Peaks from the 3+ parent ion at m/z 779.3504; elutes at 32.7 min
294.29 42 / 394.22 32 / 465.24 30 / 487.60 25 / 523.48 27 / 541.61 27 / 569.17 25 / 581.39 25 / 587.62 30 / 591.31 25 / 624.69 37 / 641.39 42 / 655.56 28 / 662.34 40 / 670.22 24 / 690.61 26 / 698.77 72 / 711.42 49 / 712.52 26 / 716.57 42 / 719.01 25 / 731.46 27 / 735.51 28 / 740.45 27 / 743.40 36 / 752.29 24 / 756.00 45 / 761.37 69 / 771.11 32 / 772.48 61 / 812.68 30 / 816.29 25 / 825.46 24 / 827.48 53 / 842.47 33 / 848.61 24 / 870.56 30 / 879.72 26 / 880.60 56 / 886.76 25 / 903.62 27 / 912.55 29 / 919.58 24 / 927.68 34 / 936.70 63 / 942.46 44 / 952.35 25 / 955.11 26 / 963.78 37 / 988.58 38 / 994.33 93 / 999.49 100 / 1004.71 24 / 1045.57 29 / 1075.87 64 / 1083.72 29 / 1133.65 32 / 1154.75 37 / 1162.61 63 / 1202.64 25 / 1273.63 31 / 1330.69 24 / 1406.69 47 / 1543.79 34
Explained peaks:
* 999.49 = y9
* 994.33 = y17^2
* 1075.87 = y18^2
* 936.70 = y16^2
* 1162.61 = y10
* 772.48 = y13^2
* 827.48 = y7
* 1406.69 = y12
* 942.46 = y8
* 294.29 = y2
* 641.39 = y5
* 624.69 = y16^3
* 1543.79 = y13
* 465.24 = b4
* 812.68 = b14^2
* 912.55 = b8-18
* 1045.57 = b9
* 523.48 = b9^2
* 848.61 = b15^2
Best hit: ADYDLSKHDEYGDDAFTVFK - 99%
Mods: none
Monoisotopic mass: 2335.0281 Da
Measured neutral mass: 2335.029 Da

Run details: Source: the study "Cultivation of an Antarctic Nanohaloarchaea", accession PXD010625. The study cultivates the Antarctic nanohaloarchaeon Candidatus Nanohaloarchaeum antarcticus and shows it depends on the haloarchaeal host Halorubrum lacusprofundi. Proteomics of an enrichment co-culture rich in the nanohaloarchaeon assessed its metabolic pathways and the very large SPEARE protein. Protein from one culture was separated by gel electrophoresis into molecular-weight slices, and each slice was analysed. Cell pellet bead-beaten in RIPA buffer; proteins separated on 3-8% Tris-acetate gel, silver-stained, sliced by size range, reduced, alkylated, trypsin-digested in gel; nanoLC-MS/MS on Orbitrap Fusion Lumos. Experimental condition: run type: fraction series; organism: Candidatus Nanohaloarchaeum antarcticus with Halorubrum lacusprofundi (enrichment co-culture); material: cells (whole cell protein extract); extract: SDS-PAGE gel slice, in-gel trypsin digest; fraction: gel slice 175-315 kDa. Digestion protease: trypsin. Tandem mass spectra were obtained on Orbitrap Fusion Lumos. Fragment m/z values are accurate only to about 0.5.